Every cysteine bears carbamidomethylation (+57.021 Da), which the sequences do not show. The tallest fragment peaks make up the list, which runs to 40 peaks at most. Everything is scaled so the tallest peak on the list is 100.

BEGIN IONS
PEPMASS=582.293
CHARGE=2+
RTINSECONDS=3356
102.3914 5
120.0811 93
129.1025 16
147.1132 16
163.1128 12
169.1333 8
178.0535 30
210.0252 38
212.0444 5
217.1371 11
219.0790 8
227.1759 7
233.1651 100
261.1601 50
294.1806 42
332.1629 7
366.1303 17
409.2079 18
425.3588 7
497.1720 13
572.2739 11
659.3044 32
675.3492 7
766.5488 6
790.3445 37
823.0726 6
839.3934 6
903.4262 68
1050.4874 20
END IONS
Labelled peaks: 147.1132 = y1 +K, 294.1806 = y2 +F, 409.2079 = y3 +D, 572.2739 = y4 +Y, 659.3044 = y5 +S, 790.3445 = y6 +M, 903.4262 = y7 +L, 1050.4874 = y8 +F, 261.1601 = b2 +IF, 129.1025 = y1-H2O, 233.1651 = a2, 219.0790 = int MS, 332.1629 = int LMS, 366.1303 = int SYD, 497.1720 = int MSYD, 120.0811 = F immonium
Proposed peptides:
- IFLMSYDFK (prob. 99%)
Modified residues: none | Molecular formula: C57H82N10O14S | Theoretical neutral mass: 1162.5733 Da | Share of listed intensity explained: 79% | Bonds covered: 8 of 8 | Neutral mass: 1162.571 Da | Order taken from the database: none

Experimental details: Cleaved with trypsin. Measured on Q Exactive (HCD).